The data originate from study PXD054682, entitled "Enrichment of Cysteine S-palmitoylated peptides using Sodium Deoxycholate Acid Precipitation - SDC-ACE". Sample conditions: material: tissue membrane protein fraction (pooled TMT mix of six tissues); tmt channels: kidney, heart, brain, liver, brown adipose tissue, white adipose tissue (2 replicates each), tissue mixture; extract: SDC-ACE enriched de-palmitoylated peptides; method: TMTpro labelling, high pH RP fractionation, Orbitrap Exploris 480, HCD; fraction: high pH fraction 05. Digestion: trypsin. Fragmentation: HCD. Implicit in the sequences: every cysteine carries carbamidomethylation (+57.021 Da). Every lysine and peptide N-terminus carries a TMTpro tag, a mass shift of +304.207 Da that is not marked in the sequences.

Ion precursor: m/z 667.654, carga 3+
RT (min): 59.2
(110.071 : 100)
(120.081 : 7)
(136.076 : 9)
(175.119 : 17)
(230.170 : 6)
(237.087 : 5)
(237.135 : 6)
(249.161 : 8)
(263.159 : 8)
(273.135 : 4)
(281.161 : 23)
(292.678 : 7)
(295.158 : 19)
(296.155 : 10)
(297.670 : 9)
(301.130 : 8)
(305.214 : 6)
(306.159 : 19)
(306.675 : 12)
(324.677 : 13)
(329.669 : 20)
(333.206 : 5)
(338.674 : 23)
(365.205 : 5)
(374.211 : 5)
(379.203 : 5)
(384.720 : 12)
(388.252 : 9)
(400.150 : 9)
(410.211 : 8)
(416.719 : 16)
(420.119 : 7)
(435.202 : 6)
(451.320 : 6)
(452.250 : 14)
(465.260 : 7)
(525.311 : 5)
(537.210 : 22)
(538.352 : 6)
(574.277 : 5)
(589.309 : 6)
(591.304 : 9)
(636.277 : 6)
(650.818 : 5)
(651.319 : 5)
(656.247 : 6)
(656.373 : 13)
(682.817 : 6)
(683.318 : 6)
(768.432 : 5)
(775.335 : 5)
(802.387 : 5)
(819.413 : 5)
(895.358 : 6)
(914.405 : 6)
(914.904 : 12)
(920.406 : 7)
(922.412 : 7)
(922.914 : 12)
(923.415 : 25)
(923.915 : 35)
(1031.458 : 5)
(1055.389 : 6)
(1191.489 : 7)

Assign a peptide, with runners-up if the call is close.
FFGHCNDLDREMR
Conf.: very strong, 99%

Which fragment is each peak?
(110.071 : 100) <imm H>
(120.081 : 7) <imm F>
(136.076 : 9) <unknown>
(175.119 : 17) <y1>
(230.170 : 6) <unknown>
(237.087 : 5) <unknown>
(237.135 : 6) <unknown>
(249.161 : 8) <unknown>
(263.159 : 8) <unknown>
(273.135 : 4) <unknown>
(281.161 : 23) <unknown>
(292.678 : 7) <unknown>
(295.158 : 19) <unknown>
(296.155 : 10) <y4(2+)>
(297.670 : 9) <unknown>
(301.130 : 8) <unknown>
(305.214 : 6) <intact tag>
(306.159 : 19) <y2>
(306.675 : 12) <unknown>
(324.677 : 13) <unknown>
(329.669 : 20) <unknown>
(333.206 : 5) <unknown>
(338.674 : 23) <unknown>
(365.205 : 5) <unknown>
(374.211 : 5) <unknown>
(379.203 : 5) <unknown>
(384.720 : 12) <unknown>
(388.252 : 9) <unknown>
(400.150 : 9) <unknown>
(410.211 : 8) <y6(2+)>
(416.719 : 16) <unknown>
(420.119 : 7) <unknown>
(435.202 : 6) <y3>
(451.320 : 6) <unknown>
(452.250 : 14) <unknown>
(465.260 : 7) <unknown>
(525.311 : 5) <unknown>
(537.210 : 22) <unknown>
(538.352 : 6) <unknown>
(574.277 : 5) <y4-17>
(589.309 : 6) <unknown>
(591.304 : 9) <y4>
(636.277 : 6) <unknown>
(650.818 : 5) <unknown>
(651.319 : 5) <unknown>
(656.247 : 6) <unknown>
(656.373 : 13) <b3>
(682.817 : 6) <unknown>
(683.318 : 6) <unknown>
(768.432 : 5) <unknown>
(775.335 : 5) <y12(2+)>
(802.387 : 5) <y6-17>
(819.413 : 5) <y6>
(895.358 : 6) <unknown>
(914.405 : 6) <unknown>
(914.904 : 12) <unknown>
(920.406 : 7) <unknown>
(922.412 : 7) <unknown>
(922.914 : 12) <unknown>
(923.415 : 25) <unknown>
(923.915 : 35) <unknown>
(1031.458 : 5) <y8-17>
(1055.389 : 6) <unknown>
(1191.489 : 7) <y9-17>

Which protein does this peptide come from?
COX assembly mitochondrial protein 2 homolog (Cmc2, Q8K199, Mus musculus), residues 33 to 45.

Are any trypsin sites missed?
1; cleavage was missed after R10.